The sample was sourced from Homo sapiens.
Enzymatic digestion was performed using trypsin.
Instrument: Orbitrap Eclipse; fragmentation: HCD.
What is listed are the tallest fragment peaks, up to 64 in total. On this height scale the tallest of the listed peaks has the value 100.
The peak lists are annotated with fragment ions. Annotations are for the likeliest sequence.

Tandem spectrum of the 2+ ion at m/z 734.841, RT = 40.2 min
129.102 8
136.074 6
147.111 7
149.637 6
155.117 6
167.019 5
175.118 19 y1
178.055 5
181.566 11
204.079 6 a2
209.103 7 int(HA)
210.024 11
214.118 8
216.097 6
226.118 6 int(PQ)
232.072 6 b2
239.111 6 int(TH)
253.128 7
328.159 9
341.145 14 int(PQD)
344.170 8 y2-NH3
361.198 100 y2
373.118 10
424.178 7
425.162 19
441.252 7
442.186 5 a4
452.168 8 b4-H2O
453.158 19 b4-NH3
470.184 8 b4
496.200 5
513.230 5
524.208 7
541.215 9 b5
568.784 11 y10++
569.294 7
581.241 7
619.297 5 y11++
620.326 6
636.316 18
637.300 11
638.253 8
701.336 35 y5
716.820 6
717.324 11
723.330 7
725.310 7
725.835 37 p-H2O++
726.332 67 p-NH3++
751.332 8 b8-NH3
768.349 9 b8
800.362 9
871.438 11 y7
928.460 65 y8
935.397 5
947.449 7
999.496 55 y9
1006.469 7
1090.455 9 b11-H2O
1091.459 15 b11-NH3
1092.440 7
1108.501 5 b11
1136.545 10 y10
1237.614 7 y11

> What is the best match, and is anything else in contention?
QCTHAGGLPQDWR - confident, 99%